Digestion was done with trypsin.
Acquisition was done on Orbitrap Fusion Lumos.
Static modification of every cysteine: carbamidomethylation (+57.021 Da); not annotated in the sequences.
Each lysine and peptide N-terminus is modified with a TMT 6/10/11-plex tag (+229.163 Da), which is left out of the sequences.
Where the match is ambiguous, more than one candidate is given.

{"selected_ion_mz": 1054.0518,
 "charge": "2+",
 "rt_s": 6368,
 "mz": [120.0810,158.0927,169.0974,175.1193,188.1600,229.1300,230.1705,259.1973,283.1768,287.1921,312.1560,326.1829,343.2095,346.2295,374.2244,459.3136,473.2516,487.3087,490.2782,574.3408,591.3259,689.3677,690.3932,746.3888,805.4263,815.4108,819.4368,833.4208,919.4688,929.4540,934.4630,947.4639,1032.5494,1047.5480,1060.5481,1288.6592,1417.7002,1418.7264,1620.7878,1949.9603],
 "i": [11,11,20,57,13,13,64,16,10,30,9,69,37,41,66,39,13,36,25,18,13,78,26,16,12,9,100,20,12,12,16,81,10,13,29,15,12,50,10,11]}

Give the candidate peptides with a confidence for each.
GSISDGSNILDEVTFPAR (very high, 99%)

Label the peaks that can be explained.
120.0810 = imm(F), 158.0927 = y1-NH3, 169.0974 = internal PA, 175.1193 = y1, 229.1300 = y2-NH3, 230.1705 = intact tag, 259.1973 = a1, 287.1921 = b1, 326.1829 = y3-NH3, 343.2095 = y3, 346.2295 = a2, 374.2244 = b2, 459.3136 = a3, 473.2516 = y4-NH3, 487.3087 = b3, 490.2782 = y4, 574.3408 = b4, 591.3259 = y5, 689.3677 = b5, 690.3932 = y6, 746.3888 = b6, 805.4263 = a7, 815.4108 = b7-H2O, 819.4368 = y7, 833.4208 = b7, 919.4688 = a8, 929.4540 = b8-H2O, 934.4630 = y8, 947.4639 = b8, 1032.5494 = a9, 1047.5480 = y9, 1060.5481 = b9, 1288.6592 = b11, 1417.7002 = b12, 1418.7264 = y13, 1620.7878 = y15